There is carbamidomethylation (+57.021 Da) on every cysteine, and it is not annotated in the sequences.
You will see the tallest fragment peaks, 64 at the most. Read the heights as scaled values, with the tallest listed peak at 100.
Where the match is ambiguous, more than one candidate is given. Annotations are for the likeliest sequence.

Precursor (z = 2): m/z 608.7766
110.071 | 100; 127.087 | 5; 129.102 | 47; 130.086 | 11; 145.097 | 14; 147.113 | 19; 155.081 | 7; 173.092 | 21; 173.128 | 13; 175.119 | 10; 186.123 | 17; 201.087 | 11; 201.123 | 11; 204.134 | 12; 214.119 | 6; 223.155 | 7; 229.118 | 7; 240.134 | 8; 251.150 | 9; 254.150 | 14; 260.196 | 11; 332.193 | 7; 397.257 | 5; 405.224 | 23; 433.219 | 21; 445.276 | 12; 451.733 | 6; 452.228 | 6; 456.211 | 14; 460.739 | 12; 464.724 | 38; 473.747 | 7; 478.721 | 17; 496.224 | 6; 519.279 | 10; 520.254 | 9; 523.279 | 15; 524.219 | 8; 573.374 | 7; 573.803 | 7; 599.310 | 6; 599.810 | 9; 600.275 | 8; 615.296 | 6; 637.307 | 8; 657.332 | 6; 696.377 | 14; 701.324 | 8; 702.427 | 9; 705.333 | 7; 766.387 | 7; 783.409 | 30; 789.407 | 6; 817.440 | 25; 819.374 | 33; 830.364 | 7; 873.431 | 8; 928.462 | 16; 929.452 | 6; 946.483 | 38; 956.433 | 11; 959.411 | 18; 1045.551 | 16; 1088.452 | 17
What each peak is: {"y1 +R": 175.119, "y5": 701.324, "y6 +E": 830.364, "y7 +E": 959.411, "y8 +E": 1088.452, "b2-H2O": 240.134}
What it could be: {"KEEEAYYER": "90%"}
Modified residues: none
Elemental formula: C53H77N13O20
Precursor error: -1.8 ppm
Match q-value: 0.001
Organism: Mus musculus
Order taken from the database: A5-E8

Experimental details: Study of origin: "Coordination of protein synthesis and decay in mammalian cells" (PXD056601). Material from Mus musculus was analysed. Enzyme used for proteolysis: trypsin. MS instrument: Orbitrap Exploris 480 | fragmentation: HCD.